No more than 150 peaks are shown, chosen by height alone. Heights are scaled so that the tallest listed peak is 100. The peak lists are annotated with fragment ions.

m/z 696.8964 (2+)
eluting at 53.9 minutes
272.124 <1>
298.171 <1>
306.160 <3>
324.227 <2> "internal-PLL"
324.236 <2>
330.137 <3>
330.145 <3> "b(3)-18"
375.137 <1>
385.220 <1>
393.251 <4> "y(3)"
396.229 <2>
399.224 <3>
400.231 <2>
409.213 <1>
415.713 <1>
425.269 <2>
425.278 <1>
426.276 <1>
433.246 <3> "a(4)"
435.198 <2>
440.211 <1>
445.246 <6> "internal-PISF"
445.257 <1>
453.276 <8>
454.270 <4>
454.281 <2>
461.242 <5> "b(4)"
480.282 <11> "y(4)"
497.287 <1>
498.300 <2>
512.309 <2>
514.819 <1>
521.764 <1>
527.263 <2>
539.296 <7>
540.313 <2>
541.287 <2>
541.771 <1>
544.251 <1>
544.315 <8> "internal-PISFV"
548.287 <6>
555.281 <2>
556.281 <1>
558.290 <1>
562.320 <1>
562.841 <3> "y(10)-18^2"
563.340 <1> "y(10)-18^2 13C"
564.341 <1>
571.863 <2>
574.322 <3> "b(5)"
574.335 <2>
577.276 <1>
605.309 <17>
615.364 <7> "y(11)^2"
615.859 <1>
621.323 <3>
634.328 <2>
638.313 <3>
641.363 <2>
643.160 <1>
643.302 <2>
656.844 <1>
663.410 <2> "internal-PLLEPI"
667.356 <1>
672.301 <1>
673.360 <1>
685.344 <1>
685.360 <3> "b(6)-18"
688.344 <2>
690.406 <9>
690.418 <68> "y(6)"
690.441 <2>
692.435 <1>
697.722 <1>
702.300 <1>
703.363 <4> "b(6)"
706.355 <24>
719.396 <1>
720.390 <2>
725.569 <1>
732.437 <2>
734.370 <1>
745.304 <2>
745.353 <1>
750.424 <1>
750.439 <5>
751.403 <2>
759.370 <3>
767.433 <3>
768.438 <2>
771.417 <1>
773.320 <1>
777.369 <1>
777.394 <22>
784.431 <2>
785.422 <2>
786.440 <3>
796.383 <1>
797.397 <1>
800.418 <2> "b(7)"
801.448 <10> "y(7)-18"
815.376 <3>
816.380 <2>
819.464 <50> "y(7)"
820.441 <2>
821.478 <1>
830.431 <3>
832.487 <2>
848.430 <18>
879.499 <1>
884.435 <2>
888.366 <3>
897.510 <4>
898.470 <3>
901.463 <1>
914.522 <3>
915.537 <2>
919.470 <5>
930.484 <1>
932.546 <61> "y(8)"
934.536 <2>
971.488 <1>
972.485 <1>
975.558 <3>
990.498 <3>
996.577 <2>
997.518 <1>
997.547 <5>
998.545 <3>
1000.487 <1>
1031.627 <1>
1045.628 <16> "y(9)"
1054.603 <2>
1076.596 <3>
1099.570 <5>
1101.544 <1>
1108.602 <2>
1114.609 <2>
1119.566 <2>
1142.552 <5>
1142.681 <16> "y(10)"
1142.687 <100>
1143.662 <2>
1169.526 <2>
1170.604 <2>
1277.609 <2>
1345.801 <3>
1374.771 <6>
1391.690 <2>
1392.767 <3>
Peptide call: YSPLLEPISFVK, confident
Calculated monoisotopic mass: 1391.7701 Da
Precursor error: +5.9 ppm
Matched intensity: 39%
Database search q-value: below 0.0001
Protein match: Uncharacterized protein (D1632_15610, A0A3M7L888)
Location: 163-174
Protein's organism: Chryseobacterium nematophagum
Observed mass: 1391.778 Da

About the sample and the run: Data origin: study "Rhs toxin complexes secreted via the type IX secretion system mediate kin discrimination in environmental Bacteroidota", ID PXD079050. The biological material was derived from Chryseobacterium nematophagum. Overnight culture supernatants were filtered and proteins precipitated with TCA, then digested with trypsin by FASP. Peptides were run by nanoLC on a C18 Aurora column coupled to a timsTOF HT in DDA-PASEF mode. Experimental condition: material: culture supernatant (secreted proteins); time: overnight culture; extract: TCA precipitation. Proteins were proteolysed with trypsin. Recorded on timsTOF HT.